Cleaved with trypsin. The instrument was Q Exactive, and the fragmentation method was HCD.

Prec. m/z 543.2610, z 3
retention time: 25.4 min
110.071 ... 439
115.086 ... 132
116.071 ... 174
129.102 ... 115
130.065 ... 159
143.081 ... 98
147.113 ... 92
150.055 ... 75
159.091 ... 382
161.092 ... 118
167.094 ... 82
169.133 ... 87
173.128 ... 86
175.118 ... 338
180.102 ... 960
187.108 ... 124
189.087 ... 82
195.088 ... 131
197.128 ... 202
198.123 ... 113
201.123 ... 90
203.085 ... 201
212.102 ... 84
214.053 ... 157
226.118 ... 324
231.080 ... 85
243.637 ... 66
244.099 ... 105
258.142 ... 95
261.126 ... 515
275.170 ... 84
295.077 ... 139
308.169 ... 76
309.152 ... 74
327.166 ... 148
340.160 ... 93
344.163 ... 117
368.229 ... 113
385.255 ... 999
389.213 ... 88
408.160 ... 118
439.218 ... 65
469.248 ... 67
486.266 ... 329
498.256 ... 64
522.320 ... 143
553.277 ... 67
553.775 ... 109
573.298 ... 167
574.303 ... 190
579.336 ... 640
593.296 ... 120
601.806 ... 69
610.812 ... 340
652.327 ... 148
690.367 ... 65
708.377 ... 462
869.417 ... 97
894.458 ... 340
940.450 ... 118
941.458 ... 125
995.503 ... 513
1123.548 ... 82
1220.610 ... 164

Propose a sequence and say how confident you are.
IM[+15.9949]M[+15.9949]PQTWEGHPLR [99%]

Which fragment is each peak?
m/z 385.255: y_3
m/z 579.336: y_5
m/z 261.126: b_2
m/z 995.503: y_8
m/z 708.377: y_6
m/z 110.071: immonium H
m/z 159.091: immonium W
m/z 610.812: y_10++
m/z 894.458: y_7
m/z 175.118: y_1
m/z 226.118: int(PQ)
m/z 197.128: b_2-CH4SO
m/z 1220.610: y_10
m/z 327.166: int(PQT)
m/z 295.077: int(M[+15.9949]M[+15.9949])
m/z 195.088: int(GH)
m/z 408.160: b_3
m/z 344.163: b_3-CH4SO
m/z 368.229: y_3-NH3
m/z 198.123: int(PQ-CO)
m/z 553.775: y_9-NH3++
m/z 167.094: int(GH-CO)
m/z 309.152: int(PQT-H2O)
m/z 601.806: y_10-H2O++
m/z 553.277: y_9-H2O++
m/z 690.367: y_6-H2O
m/z 439.218: y_7-NH3++
m/z 498.256: y_8++

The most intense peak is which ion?
For m/z 385.255, the assignment is y_3: the last 3 residues (PLR), charge 1+.

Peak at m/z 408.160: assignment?
m/z 408.160 = b_3; the first 3 residues (IMM), charge 1+.